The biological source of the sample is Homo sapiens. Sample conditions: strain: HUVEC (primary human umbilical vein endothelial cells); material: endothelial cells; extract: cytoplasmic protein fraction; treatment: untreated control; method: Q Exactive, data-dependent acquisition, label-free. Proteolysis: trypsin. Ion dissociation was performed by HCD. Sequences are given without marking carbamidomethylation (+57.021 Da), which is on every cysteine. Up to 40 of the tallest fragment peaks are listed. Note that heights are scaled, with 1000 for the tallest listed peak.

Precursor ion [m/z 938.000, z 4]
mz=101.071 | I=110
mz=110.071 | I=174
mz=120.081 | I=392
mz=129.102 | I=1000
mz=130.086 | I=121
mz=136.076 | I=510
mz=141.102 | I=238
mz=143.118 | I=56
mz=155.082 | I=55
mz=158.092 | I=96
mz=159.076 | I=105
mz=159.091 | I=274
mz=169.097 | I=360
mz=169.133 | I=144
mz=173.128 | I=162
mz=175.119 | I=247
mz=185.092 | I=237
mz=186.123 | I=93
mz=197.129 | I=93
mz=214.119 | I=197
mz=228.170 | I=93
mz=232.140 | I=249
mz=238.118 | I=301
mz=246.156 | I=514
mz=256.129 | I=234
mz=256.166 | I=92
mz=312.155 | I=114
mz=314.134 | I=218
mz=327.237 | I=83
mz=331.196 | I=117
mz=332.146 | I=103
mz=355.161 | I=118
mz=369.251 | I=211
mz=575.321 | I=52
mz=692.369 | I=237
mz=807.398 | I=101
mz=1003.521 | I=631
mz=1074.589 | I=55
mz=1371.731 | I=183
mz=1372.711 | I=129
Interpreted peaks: 175.12 y1 +R; 246.16 y2 +A; 692.37 y6; 807.40 y7 +D; 1003.52 y9 +PV; 1371.73 y13; 228.17 b2 +VK; 327.24 b3 +V; 1074.59 b10; 158.09 y1-17; 1372.71 y28-18^2; 238.12 internal PAS-18; 256.13 internal PAS; 312.16 internal PVD; 120.08 immonium F; 136.08 immonium Y
Proposed peptides:
1. VKVLPTYDASKVTASGPGLSSYGVPASLPVDFAIDAR, probable, 90%
Modifications: none
Elemental formula: C170H270N42O53
Monoisotopic mass: 3747.9723 Da
Intensity explained: 46%
Source protein: Filamin-B (FLNB, O75369)
Precursor neutral mass: 3747.971 Da
Stretches of unproven order: V1-K2, L4-S10, K11-V24, P25-L28, P29-V30, F32-D35